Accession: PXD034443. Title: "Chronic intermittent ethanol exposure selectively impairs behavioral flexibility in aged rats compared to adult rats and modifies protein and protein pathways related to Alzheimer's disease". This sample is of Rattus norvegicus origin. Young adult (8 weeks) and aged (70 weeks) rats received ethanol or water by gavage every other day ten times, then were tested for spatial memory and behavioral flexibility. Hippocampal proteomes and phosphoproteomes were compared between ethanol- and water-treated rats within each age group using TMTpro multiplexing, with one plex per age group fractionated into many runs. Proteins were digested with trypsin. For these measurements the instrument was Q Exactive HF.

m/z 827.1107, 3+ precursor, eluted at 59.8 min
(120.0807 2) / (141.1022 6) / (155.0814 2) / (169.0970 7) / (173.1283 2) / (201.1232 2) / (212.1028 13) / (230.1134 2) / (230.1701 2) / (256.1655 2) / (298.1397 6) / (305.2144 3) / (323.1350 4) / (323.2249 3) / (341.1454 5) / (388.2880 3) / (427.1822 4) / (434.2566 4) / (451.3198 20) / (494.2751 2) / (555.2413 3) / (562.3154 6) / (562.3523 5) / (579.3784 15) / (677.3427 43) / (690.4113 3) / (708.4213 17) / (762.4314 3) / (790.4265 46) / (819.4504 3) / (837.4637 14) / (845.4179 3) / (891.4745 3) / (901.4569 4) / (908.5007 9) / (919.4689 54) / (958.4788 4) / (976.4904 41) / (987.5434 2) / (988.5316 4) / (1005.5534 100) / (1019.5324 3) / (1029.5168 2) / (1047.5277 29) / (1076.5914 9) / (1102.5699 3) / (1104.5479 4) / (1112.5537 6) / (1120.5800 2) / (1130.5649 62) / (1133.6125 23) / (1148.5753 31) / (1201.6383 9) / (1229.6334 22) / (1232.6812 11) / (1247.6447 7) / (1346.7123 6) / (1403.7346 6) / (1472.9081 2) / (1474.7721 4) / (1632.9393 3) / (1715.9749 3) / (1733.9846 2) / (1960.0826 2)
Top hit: (+304.21)-EQDLEGATVVGAPAEEQK(+304.21)
Assignment confidence: 0.99
Mods: a TMTpro tag on the N-terminus and a TMTpro tag on K18; Formula: C94[13C]14H177N23[15N]4O38; Precursor mass error: +0.2 ppm; Backbone bonds with an ion: 17 of 17; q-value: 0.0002; Observed mass: 2478.310 Da
Peak annotations:
(120.0807 2) "unassigned" / (141.1022 6) "internal AP-CO" / (155.0814 2) "unassigned" / (169.0970 7) "internal AP" / (173.1283 2) "internal TV-CO" / (201.1232 2) "internal TV" / (212.1028 13) "internal GAT-H2O" / (230.1134 2) "internal GAT" / (230.1701 2) "unassigned" / (256.1655 2) "internal VVG" / (298.1397 6) "internal PAE" / (305.2144 3) "tag ion" / (323.1350 4) "unassigned" / (323.2249 3) "unassigned" / (341.1454 5) "unassigned" / (388.2880 3) "unassigned" / (427.1822 4) "internal PAEE" / (434.2566 4) "b1" / (451.3198 20) "y1" / (494.2751 2) "y6-H2O++" / (555.2413 3) "internal PAEEQ" / (562.3154 6) "b2" / (562.3523 5) "y2-NH3" / (579.3784 15) "y2" / (677.3427 43) "b3" / (690.4113 3) "y3-H2O" / (708.4213 17) "y3" / (762.4314 3) "a4" / (790.4265 46) "b4" / (819.4504 3) "y4-H2O" / (837.4637 14) "y4" / (845.4179 3) "unassigned" / (891.4745 3) "y5-NH3" / (901.4569 4) "b5-H2O" / (908.5007 9) "y5" / (919.4689 54) "b5" / (958.4788 4) "b6-H2O" / (976.4904 41) "b6" / (987.5434 2) "y6-H2O" / (988.5316 4) "y6-NH3" / (1005.5534 100) "y6" / (1019.5324 3) "a7" / (1029.5168 2) "b7-H2O" / (1047.5277 29) "b7" / (1076.5914 9) "y7" / (1102.5699 3) "unassigned" / (1104.5479 4) "unassigned" / (1112.5537 6) "unassigned" / (1120.5800 2) "a8" / (1130.5649 62) "b8-H2O" / (1133.6125 23) "y8" / (1148.5753 31) "b8" / (1201.6383 9) "unassigned" / (1229.6334 22) "b9-H2O" / (1232.6812 11) "y9" / (1247.6447 7) "b9" / (1346.7123 6) "b10" / (1403.7346 6) "b11" / (1472.9081 2) "unassigned" / (1474.7721 4) "b12" / (1632.9393 3) "unassigned" / (1715.9749 3) "unassigned" / (1733.9846 2) "unassigned" / (1960.0826 2) "unassigned"